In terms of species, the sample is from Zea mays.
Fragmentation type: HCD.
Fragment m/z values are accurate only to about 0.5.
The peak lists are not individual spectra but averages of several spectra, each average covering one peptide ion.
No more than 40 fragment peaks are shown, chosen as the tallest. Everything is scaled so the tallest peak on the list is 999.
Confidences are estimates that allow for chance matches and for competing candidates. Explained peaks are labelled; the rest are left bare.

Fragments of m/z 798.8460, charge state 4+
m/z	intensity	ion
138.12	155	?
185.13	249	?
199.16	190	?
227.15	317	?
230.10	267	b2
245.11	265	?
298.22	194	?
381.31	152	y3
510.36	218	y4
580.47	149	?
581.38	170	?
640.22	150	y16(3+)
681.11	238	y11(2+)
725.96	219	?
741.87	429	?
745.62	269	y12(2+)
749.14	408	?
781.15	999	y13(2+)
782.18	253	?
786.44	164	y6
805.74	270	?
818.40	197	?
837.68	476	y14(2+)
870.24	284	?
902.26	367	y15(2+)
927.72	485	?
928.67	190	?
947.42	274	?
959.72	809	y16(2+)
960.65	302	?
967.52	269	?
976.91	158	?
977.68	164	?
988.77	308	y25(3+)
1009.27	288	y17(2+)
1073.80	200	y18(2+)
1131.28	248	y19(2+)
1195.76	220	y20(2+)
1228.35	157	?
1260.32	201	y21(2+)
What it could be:
* DNPEAM[Oxidation]EEDEVDEIAEIRAPHFEESM[Oxidation]K 99%
Mods: oxidation on M6 and oxidation on M26; Elemental formula: C132H202N34O54S2; Intensity explained: 49%; Order taken from the database: D1-N2, P3-M6, I17-H21, F22-E23, S25-K27